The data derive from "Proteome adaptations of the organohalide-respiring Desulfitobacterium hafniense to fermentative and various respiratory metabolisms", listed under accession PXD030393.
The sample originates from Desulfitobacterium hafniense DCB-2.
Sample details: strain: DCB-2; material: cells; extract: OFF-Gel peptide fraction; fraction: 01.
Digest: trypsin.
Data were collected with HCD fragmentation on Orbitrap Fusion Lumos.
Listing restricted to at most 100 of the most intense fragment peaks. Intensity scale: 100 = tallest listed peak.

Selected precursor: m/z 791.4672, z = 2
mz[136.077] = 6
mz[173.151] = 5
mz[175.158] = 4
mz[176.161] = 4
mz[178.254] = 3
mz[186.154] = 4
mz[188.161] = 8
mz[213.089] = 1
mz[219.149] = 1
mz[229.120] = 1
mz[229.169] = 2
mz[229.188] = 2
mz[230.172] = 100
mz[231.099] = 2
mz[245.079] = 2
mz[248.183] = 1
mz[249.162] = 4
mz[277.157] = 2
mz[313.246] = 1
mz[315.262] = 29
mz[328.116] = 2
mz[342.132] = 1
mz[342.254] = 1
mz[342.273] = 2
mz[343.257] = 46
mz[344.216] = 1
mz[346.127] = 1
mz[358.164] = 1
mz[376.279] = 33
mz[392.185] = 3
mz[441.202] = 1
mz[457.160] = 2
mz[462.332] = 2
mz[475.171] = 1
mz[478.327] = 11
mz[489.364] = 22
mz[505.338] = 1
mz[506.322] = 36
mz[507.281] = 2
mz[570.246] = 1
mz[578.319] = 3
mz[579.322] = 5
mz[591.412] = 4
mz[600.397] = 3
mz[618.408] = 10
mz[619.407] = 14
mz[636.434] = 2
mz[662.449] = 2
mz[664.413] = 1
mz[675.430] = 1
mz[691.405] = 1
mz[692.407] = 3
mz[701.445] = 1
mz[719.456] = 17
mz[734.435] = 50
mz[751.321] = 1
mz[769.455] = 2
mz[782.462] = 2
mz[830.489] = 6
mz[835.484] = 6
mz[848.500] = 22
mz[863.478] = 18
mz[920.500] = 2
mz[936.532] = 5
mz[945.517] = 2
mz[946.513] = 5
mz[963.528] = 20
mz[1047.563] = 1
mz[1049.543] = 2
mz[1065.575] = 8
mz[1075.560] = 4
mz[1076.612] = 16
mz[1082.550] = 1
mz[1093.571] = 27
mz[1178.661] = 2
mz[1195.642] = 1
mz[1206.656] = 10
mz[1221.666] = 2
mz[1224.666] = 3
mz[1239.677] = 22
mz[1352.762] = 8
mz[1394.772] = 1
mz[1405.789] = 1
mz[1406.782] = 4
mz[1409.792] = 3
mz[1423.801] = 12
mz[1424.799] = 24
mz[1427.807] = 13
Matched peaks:
m/z 376.279: y1+ +K(tmt)
m/z 489.364: y2+ +L
m/z 618.408: y3+ +E
m/z 719.456: y4+ +T
m/z 848.500: y5+ +E
m/z 963.528: y6+ +D
m/z 1076.612: y7+ +L
m/z 1239.677: y8+ +Y
m/z 343.257: b1+ +(tmt)-L
m/z 506.322: b2+ +Y
m/z 619.407: b3+ +L
m/z 734.435: b4+ +D
m/z 863.478: b5+ +E
m/z 1093.571: b7+ +TE
m/z 1206.656: b8+ +L
m/z 600.397: y3-H2O+
m/z 701.445: y4-H2O+
m/z 830.489: y5-H2O+
m/z 945.517: y6-H2O+
m/z 1221.666: y8-H2O+
m/z 946.513: b6-H2O+
m/z 1075.560: b7-H2O+
m/z 315.262: a1+
m/z 478.327: a2+
m/z 591.412: a3+
m/z 835.484: a5+
m/z 1065.575: a7+
m/z 1178.661: a8+
m/z 782.462: precursor-H2O++
m/z 213.089: internal ET-H2O
m/z 229.120: internal LD
m/z 231.099: internal ET
m/z 245.079: internal DE
m/z 249.162: internal YL-CO
m/z 277.157: internal YL
m/z 328.116: internal DET-H2O
m/z 346.127: internal DET
m/z 358.164: internal LDE
m/z 392.185: internal YLD
m/z 475.171: internal DETE
m/z 136.077: Imm-Y
m/z 230.172: tag ion
Call: (tmt)-LYLDETELK(tmt)
Probability correct: 99%
Mass error: +8.3 ppm
Bond coverage: 8 of 8
Residues whose order the peaks leave open: none